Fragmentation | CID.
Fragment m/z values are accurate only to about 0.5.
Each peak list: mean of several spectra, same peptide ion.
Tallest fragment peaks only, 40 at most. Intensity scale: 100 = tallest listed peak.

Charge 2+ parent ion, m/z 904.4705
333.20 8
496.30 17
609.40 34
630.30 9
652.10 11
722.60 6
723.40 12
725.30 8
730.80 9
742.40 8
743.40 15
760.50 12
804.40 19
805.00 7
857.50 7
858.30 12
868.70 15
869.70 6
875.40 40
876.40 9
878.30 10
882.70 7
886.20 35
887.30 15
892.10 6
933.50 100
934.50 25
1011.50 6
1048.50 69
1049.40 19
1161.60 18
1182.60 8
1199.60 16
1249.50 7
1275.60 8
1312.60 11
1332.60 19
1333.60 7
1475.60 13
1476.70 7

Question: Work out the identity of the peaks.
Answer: y8 at 933.50, y9 at 1048.50, b8 at 875.40, y5 at 609.40, y8 isotope at 934.50, y12 at 1332.60, y14^2 at 804.40, y9 isotope at 1049.40, y10 at 1161.60, y4 at 496.30, b11 at 1199.60, b7-NH3 at 743.40, b13 at 1475.60, b8-NH3 at 858.30, b7 at 760.50, b12 at 1312.60, b6-NH3 at 630.30, b8 isotope at 876.40, y13^2 at 730.80, y11 at 1275.60, y3 at 333.20, b7-H2O at 742.40, b11-NH3 at 1182.60, y12 isotope at 1333.60, b8-H2O at 857.50, b13 isotope at 1476.70

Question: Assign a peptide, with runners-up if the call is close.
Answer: VTFQGNLDPNILYGTR (confident)

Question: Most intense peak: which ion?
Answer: m/z 933.50 corresponds to y8, i.e. the last 8 residues (PNILYGTR), charge 1+.

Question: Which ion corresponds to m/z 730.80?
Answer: It is y13^2 at m/z 730.80: the last 13 residues (QGNLDPNILYGTR), charge 2+.

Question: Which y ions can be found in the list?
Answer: y3, y4, y5, y8, y9, y10, y11, y12, y13 and y14.